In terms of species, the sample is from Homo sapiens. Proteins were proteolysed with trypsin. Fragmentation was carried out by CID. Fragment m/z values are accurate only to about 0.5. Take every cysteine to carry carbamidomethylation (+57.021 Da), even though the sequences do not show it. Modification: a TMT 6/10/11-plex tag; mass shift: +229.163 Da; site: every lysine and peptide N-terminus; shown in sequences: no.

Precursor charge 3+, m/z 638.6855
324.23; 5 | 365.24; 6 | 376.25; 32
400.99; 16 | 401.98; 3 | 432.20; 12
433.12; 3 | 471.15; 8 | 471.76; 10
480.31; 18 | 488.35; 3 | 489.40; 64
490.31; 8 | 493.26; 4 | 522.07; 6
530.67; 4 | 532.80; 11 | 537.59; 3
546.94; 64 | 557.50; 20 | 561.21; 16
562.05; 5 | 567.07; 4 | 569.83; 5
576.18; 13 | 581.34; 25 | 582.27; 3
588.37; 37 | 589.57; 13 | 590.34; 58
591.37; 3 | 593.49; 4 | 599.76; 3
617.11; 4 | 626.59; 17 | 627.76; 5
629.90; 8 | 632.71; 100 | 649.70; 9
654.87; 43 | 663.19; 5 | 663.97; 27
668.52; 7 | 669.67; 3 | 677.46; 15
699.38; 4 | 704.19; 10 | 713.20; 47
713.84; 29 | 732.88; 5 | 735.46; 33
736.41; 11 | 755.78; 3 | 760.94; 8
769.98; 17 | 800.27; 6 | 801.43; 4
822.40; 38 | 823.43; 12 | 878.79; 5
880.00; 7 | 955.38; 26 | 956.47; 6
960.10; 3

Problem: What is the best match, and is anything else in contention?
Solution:
1. SDEAPPEHSFVLK: 99%

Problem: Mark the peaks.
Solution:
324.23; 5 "unassigned" | 365.24; 6 "unassigned" | 376.25; 32 "y1"
400.99; 16 "unassigned" | 401.98; 3 "unassigned" | 432.20; 12 "b2"
433.12; 3 "b2 iso1" | 471.15; 8 "unassigned" | 471.76; 10 "unassigned"
480.31; 18 "y6(2+)" | 488.35; 3 "unassigned" | 489.40; 64 "y2"
490.31; 8 "y2 iso1" | 493.26; 4 "unassigned" | 522.07; 6 "unassigned"
530.67; 4 "unassigned" | 532.80; 11 "unassigned" | 537.59; 3 "unassigned"
546.94; 64 "b8(2+)" | 557.50; 20 "unassigned" | 561.21; 16 "b3"
562.05; 5 "b3 iso1" | 567.07; 4 "unassigned" | 569.83; 5 "unassigned"
576.18; 13 "unassigned" | 581.34; 25 "b9-H2O(2+)" | 582.27; 3 "unassigned"
588.37; 37 "y3" | 589.57; 13 "y3 iso1" | 590.34; 58 "b9(2+)"
591.37; 3 "unassigned" | 593.49; 4 "y8(2+)" | 599.76; 3 "unassigned"
617.11; 4 "unassigned" | 626.59; 17 "unassigned" | 627.76; 5 "unassigned"
629.90; 8 "unassigned" | 632.71; 100 "precursor-H2O(3+)" | 649.70; 9 "unassigned"
654.87; 43 "b10-H2O(2+)" | 663.19; 5 "unassigned" | 663.97; 27 "b10(2+)"
668.52; 7 "unassigned" | 669.67; 3 "unassigned" | 677.46; 15 "y10(2+)"
699.38; 4 "unassigned" | 704.19; 10 "unassigned" | 713.20; 47 "b11(2+)"
713.84; 29 "unassigned" | 732.88; 5 "unassigned" | 735.46; 33 "y4"
736.41; 11 "y4 iso1" | 755.78; 3 "unassigned" | 760.94; 8 "b12-H2O(2+)"
769.98; 17 "b12(2+)" | 800.27; 6 "unassigned" | 801.43; 4 "unassigned"
822.40; 38 "y5" | 823.43; 12 "y5 iso1" | 878.79; 5 "unassigned"
880.00; 7 "unassigned" | 955.38; 26 "b7" | 956.47; 6 "b7 iso1"
960.10; 3 "unassigned"

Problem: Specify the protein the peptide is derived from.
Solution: Protein phosphatase Slingshot homolog 2 (SSH2, Q76I76), residues 914 to 926.

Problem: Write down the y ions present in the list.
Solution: y1, y2, y3, y4, y5, y6, y8 and y10.